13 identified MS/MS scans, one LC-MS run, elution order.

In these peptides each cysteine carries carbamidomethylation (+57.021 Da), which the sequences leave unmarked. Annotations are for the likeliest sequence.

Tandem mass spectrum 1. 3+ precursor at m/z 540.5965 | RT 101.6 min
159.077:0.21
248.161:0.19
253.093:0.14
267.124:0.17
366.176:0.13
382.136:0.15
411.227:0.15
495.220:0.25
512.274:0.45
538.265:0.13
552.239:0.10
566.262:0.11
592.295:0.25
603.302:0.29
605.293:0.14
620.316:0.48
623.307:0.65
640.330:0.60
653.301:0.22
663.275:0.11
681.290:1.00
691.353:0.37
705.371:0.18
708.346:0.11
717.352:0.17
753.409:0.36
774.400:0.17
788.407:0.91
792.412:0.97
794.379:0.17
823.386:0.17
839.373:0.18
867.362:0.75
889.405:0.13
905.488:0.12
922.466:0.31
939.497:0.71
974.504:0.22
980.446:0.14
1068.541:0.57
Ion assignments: b6 681.290, b7 867.362, y7 939.497, y5-17 623.307, y5 640.330, y8 1068.541, y4 512.274, y6 753.409, y7-17 922.466, y9^2+ 603.302, internal LDHE 495.220, a2 159.077, y2 248.161, a7 839.373, y11^2+ 717.352, y3 411.227, internal DHE 382.136, b8 980.446, internal DH 253.093, internal LDH 366.176, b6-18 663.275, y11-18^2+ 708.346, b5 552.239
Putative peptide: DALDHEWIQTYTK (almost certain, 99%)
Share of listed intensity explained: 61% | Neutral mass: 1618.768 Da

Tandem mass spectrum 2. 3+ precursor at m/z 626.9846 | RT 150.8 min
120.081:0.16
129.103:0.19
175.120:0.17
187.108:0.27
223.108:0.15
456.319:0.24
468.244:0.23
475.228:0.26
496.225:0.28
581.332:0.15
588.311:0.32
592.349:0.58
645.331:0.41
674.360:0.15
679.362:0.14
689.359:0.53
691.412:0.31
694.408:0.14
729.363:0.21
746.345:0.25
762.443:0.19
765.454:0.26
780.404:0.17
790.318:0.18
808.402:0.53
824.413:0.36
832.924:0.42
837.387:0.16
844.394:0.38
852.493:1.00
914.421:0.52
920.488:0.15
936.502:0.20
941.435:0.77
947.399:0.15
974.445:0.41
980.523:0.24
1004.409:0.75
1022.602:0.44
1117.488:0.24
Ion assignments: b9 1004.409, y5 592.349, y15^2+ 832.924, y15-17^2+ 824.413, y6 691.412, a2 187.108, b10 1117.488, b14^2+ 729.363, y7 762.443, y1-18 129.103, imm(F) 120.081, b8 947.399
Putative peptide: DVDSMRNEGLAVGLFQK (highly likely, 90%)
Share of listed intensity explained: 30% | Neutral mass: 1877.932 Da

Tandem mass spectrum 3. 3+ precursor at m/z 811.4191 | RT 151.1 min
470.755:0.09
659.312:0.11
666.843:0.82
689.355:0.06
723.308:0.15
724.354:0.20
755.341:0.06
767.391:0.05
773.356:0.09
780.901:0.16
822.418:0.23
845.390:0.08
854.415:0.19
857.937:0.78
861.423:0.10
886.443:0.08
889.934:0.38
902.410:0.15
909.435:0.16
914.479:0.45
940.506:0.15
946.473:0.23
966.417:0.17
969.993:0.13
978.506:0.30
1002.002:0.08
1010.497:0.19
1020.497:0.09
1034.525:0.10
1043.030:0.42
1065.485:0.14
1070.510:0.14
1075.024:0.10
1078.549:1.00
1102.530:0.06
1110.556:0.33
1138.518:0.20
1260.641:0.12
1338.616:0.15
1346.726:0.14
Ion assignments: y20-64^2+ 1078.549, y12^2+ 666.843, y16-64^2+ 857.937, y17-64^2+ 914.479, y19-64^2+ 1043.030, y16^2+ 889.934, y20^2+ 1110.556, y18-64^2+ 978.506, y15-64^2+ 822.418, y17^2+ 946.473, y13^2+ 724.354, y15^2+ 854.415, y18^2+ 1010.497, y14^2+ 780.901, y19^2+ 1075.024, y18-17^2+ 1002.002
Putative peptide: VLAEQLAM[+15.9949]IDGFNQGNSSIRPR (highly likely, 90%)
Share of listed intensity explained: 68% | Neutral mass: 2431.235 Da

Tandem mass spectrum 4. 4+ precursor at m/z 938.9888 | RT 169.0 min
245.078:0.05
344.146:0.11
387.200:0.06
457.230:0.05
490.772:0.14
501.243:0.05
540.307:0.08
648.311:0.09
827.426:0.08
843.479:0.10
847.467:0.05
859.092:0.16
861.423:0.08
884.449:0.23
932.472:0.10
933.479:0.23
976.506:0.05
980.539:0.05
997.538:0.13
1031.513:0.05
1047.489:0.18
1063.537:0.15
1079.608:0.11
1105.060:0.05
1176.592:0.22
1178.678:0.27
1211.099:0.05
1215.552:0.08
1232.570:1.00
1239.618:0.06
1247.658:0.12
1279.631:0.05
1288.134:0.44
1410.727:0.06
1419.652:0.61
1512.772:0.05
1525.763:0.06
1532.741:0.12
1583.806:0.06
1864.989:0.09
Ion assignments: y24^2+ 1288.134, b10 1178.678, y8 884.449, y24^3+ 859.092, b8^2+ 490.772, y9 997.538, b9 1079.608, b7 843.479, y17 1864.989, y7 827.426, b9^2+ 540.307, y23^2+ 1239.618, y14 1583.806, b8 980.539, y24-17^2+ 1279.631, y13 1512.772, y18^2+ 976.506, y22^2+ 1211.099, y20^2+ 1105.060
Putative peptide: KQLCLSLHVVPGPDEQSPALAEEEKLGPEEIPSR (highly likely, 90%)
Share of listed intensity explained: 39% | Neutral mass: 3751.926 Da
Apparently also in the isolation window: DEVLWGQDANVFNPDR (2+), giving b2 245.078, b3 344.146, y3 387.200, b4 457.230, y4 501.243, y5 648.311, y7 861.423, y9 1047.489, y11 1232.570

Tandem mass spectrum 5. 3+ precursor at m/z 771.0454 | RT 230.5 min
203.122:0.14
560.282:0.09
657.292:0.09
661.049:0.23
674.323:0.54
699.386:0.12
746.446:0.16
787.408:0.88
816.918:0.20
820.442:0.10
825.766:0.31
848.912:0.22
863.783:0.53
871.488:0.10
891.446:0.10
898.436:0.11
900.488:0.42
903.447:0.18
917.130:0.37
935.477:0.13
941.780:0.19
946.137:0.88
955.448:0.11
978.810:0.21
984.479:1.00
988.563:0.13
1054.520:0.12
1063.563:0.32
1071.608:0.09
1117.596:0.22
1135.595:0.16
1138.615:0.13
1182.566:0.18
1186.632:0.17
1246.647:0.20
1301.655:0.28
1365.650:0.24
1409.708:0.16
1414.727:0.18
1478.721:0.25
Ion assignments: y12-18^2+ 674.323, y12-64 1301.655, y13 1478.721, y12 1365.650, y10-18 1117.596, y15^2+ 848.912, y13-64 1414.727, y10 1135.595, a2 203.122, y8 935.477, y16^2+ 898.436, y7 820.442
Putative peptide: MVVDAVSMLDDSLDKEM[+15.9949]IGVK (highly likely, 90%)
Share of listed intensity explained: 25% | Neutral mass: 2310.114 Da
Apparently also in the isolation window: IKDYLLLEEEYILNQEQR (3+), giving y7 900.488, b8 988.563, b10 1246.647, b11 1409.708

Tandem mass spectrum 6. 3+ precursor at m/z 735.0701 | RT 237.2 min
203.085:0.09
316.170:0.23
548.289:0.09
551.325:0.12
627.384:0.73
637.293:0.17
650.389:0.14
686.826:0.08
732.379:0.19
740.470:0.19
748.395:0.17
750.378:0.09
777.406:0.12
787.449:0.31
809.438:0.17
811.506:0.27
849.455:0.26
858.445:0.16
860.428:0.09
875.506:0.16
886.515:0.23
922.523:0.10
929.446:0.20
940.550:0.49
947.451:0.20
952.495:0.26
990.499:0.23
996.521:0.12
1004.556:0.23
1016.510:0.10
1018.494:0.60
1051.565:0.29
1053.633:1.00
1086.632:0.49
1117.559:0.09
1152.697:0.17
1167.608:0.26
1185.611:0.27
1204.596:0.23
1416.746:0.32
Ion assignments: b10 1018.494, y10 1086.632, b14 1416.746, y7 787.449, a10 990.499, y8 886.515, b12 1204.596, b9 947.451, b9-18 929.446, y6 650.389, b15^2+ 777.406, y5 551.325, b11 1117.559, b8 860.428
Putative peptide: EGRPVTYGSAVSLVHVLSGFK (highly likely, 90%)
Share of listed intensity explained: 35% | Neutral mass: 2202.188 Da

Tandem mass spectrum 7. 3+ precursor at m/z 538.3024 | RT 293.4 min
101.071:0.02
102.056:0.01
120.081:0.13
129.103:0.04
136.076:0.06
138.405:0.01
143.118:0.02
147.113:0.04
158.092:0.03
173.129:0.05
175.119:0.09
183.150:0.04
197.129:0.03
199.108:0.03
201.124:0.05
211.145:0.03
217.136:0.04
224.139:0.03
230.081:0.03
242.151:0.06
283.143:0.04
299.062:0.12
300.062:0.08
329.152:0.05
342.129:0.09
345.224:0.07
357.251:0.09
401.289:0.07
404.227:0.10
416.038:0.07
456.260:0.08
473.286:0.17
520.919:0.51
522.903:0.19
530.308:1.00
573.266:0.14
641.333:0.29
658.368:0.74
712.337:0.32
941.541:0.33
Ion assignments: y5 530.308, y6 658.368, y9 941.541, b7-17 712.337, y6-17 641.333, y4 473.286, b5 573.266, y1 175.119, y4-17 456.260, internal IQ 242.151, a2 217.136, y1-17 158.092, imm(Q) 101.071
Putative peptide: MIDNVVGLIQGALNR (highly likely, 90%)
Share of listed intensity explained: 61% | Neutral mass: 1611.885 Da

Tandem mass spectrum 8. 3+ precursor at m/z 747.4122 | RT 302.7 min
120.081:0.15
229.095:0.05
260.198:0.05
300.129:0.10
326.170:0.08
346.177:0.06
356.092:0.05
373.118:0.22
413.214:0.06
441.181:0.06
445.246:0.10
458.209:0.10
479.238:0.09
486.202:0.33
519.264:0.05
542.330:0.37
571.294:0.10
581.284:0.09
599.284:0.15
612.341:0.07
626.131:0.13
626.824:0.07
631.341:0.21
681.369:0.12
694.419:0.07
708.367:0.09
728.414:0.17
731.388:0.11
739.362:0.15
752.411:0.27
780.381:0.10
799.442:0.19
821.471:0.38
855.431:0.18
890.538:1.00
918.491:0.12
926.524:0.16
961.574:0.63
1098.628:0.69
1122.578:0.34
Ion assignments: y8 890.538, y10 1098.628, y9 961.574, y15^2+ 821.471, b4 486.202, b3 373.118, internal PVSSFI 631.341, b5 599.284, imm(F) 120.081, internal PTFVVH 681.369, internal PTFV 445.246, a5 571.294, a4 458.209, b5-18 581.284, internal PDL 326.170, y6 694.419, internal PTF 346.177, y2 260.198
Putative peptide: CPDLLPTFVVHAPVSSFILK (highly likely, 90%)
Share of listed intensity explained: 60% | Neutral mass: 2239.215 Da

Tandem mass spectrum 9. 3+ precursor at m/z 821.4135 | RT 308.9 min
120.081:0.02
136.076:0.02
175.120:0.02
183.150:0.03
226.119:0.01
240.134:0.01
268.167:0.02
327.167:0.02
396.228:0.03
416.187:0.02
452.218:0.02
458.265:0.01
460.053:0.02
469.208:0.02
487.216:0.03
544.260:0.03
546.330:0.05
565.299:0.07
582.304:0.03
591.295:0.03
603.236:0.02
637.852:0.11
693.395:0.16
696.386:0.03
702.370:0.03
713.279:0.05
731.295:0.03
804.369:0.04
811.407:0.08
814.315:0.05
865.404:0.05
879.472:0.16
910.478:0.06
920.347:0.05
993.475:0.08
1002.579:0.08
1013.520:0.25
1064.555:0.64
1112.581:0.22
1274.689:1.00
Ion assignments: y11 1274.689, y9 1064.555, y7 879.472, y6 693.395, y11^2+ 637.852, b9-18 814.315, y5 546.330, b8-18 713.279, b8 731.295, internal PLGQW 582.304, internal PLGQ 396.228, b6 487.216, imm(F) 120.081, b6-18 469.208, internal PLG 268.167, y4-17 458.265
Putative peptide: GATDAADETGVSIPLGQWFANTLK (highly likely, 90%)
Share of listed intensity explained: 65% | Neutral mass: 2461.219 Da

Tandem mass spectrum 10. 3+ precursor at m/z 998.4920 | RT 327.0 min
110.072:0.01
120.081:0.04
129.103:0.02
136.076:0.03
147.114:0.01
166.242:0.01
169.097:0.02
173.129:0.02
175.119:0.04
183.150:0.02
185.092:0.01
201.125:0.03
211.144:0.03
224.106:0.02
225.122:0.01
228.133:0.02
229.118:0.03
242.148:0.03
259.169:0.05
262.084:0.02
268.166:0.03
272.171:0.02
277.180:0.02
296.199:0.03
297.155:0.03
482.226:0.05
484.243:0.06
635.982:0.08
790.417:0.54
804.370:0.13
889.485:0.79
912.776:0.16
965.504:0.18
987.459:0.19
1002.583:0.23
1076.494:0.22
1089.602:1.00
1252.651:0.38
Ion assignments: y9 1089.602, y7 889.485, y6 790.417, y10 1252.651, y8 1002.583, b17-18^2+ 987.459, internal PSPAE 482.226, y1 175.119, b2 211.144, internal LQ 242.148, internal SL 201.125, imm(Y) 136.076, internal TC 262.084, a2 183.150, internal SL-28 173.129, internal PA 169.097, internal PS 185.092
Putative peptide: LPSPAEQEKEIEETCYSLVTSWLQR (highly likely, 90%)
Share of listed intensity explained: 75% | Neutral mass: 2992.454 Da

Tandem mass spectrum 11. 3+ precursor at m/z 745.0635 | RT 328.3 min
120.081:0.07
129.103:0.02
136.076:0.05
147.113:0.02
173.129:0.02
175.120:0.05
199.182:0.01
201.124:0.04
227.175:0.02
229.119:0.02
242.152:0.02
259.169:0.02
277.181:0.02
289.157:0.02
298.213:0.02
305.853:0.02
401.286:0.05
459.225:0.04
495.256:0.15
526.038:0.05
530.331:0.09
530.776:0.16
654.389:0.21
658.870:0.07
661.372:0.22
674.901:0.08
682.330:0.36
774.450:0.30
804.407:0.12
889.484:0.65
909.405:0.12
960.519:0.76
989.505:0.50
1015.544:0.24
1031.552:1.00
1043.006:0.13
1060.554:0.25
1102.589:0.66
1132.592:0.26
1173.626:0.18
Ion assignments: y9 1031.552, y8 960.519, y10 1102.589, y7 889.484, b9 989.505, y6 774.450, b10 1060.554, y5 661.372, b6 654.389, y11 1173.626, b10^2+ 530.776, b9^2+ 495.256, y4 530.331, y3 401.286, y1 175.120, imm(Y) 136.076, internal SL 201.124, internal DI 229.119, internal IL 227.175, internal SL-28 173.129, internal IL-28 199.182
Putative peptide: TRPVSLYDGAAAAADIMEILR (almost certain, 99%)
Share of listed intensity explained: 76% | Neutral mass: 2232.169 Da

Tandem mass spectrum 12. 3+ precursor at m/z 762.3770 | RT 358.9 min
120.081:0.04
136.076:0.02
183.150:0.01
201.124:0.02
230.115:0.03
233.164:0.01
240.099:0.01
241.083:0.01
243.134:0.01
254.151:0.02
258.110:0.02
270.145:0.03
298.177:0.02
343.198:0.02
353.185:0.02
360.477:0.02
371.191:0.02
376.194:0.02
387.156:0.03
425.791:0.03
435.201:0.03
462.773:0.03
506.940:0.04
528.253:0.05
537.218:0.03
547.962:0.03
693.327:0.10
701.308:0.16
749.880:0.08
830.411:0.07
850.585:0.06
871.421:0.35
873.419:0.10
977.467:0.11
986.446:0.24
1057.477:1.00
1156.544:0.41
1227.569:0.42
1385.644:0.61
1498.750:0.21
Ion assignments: y9 1057.477, y13 1385.644, y11 1227.569, y10 1156.544, y7 871.421, y8 986.446, y14 1498.750, y5 701.308, y13^2+ 693.327, y14^2+ 749.880, b3-18 270.145, y3 435.201, internal SAA 230.115, internal LSAA 343.198, internal EQ 258.110, internal SL 201.124, internal EQ-18 240.099, internal LE 243.134
Putative peptide: SSLEEQILSAAVADAVHEMER (highly likely, 90%)
Share of listed intensity explained: 82% | Neutral mass: 2284.109 Da

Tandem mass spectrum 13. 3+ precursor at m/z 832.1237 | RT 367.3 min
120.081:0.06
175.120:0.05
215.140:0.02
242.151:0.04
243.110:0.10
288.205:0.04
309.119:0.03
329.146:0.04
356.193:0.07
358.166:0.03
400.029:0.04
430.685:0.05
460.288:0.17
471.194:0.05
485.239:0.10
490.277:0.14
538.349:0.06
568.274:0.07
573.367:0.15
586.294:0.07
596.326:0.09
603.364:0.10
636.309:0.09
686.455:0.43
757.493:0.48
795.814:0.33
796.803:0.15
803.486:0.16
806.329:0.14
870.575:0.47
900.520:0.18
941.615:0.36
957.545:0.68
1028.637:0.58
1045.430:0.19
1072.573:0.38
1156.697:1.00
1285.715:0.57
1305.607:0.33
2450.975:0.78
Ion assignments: y12 1156.697, y10 1028.637, y7 757.493, y8 870.575, y6 686.455, y9 941.615, y4 460.288, y5 573.367, b4 485.239, b2 243.110, b3 356.193, b5-18 568.274, b5 586.294, y1 175.120, internal AEGA 329.146, y2 288.205, internal QI 242.151, internal TL 215.140
Putative peptide: NQIETPEGVGLAEGASALALLATLR (almost certain, 99%)
Share of listed intensity explained: 48% | Neutral mass: 2493.349 Da

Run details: Species listed for the study: Homo sapiens and Toxoplasma gondii RH. Recorded for this sample: strain: RH AP2XII-1 mAID / AP2XI-2 mAID; material: infected human foreskin fibroblast cells; genotype: AP2XII-1 and AP2XI-2 conditional double knockdown (auxin-inducible degron); treatment: indole-3-acetic acid (AP2 depletion); time: 48 h; medium: DMEM with 10% fetal bovine serum. Digestion: trypsin. Acquisition was done on Q Exactive HF.